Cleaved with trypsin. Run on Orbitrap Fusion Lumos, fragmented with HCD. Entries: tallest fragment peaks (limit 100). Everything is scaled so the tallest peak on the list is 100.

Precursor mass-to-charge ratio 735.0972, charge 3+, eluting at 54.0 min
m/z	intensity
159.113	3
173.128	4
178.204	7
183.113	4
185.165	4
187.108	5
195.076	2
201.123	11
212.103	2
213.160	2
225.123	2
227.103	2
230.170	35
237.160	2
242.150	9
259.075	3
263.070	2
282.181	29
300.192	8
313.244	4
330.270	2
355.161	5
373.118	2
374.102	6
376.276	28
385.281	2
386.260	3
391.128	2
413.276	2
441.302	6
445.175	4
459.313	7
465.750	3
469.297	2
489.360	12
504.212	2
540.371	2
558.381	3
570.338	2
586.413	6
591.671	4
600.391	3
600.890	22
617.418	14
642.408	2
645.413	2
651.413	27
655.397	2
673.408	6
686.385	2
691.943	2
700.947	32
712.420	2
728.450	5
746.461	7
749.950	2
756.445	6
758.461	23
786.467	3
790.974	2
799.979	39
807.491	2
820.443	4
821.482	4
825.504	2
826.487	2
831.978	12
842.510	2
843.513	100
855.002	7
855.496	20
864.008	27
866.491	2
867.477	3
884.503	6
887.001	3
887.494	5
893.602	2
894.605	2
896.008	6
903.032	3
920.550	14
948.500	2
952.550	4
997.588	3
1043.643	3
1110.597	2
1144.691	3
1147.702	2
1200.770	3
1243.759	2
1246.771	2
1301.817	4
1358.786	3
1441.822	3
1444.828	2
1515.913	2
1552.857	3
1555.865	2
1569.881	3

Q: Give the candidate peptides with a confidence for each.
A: LSVLQM[+15.9949]DVTK[+229.1629]PEQIK[+229.1629]
P(correct): 99%
Could also be: none

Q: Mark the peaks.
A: 159.113 [internal SV-CO], 173.128 [a2], 183.113 [b2-H2O], 185.165 [internal VL-CO], 187.108 [internal SV], 201.123 [b2], 213.160 [internal VL], 227.103 [internal PE], 230.170 [intact tag], 242.150 [internal LQ], 263.070 [internal M[+15.9949]D], 282.181 [b3-H2O], 300.192 [b3], 355.161 [internal PEQ], 376.276 [y1], 385.281 [a4], 391.128 [internal QM[+15.9949]D], 413.276 [b4], 441.302 [internal TK[+229.1629]-H2O], 459.313 [internal TK[+229.1629]], 489.360 [y2], 504.212 [internal LQM[+15.9949]D], 540.371 [internal VTK[+229.1629]-H2O], 558.381 [internal VTK[+229.1629]], 600.391 [y3-NH3], 600.890 [y6++], 617.418 [y3], 642.408 [y7-H2O++], 651.413 [y7++], 673.408 [internal DVTK[+229.1629]], 691.943 [y8-H2O++], 700.947 [y8++], 712.420 [internal K[+229.1629]PEQ], 728.450 [y4-H2O], 746.461 [y4], 749.950 [y9-NH3++], 758.461 [y9++], 799.979 [y10-CH4SO++], 825.504 [y5-H2O], 826.487 [y5-NH3], 831.978 [y10++], 843.513 [y5], 864.008 [y11-CH4SO++], 887.001 [y11-H2O++], 887.494 [y11-NH3++], 896.008 [y11++], 920.550 [y12-CH4SO++], 952.550 [y12++], 1200.770 [y6], 1301.817 [y7], 1515.913 [y9]

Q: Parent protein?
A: Estradiol 17-beta-dehydrogenase 2 (Hsd17b2, P51658), residues 133 to 147.

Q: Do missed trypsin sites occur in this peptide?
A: No, none.

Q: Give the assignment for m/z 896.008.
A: Identity of m/z 896.008: y11++ - the last 11 residues (QMDVTKPEQIK), charge 2+.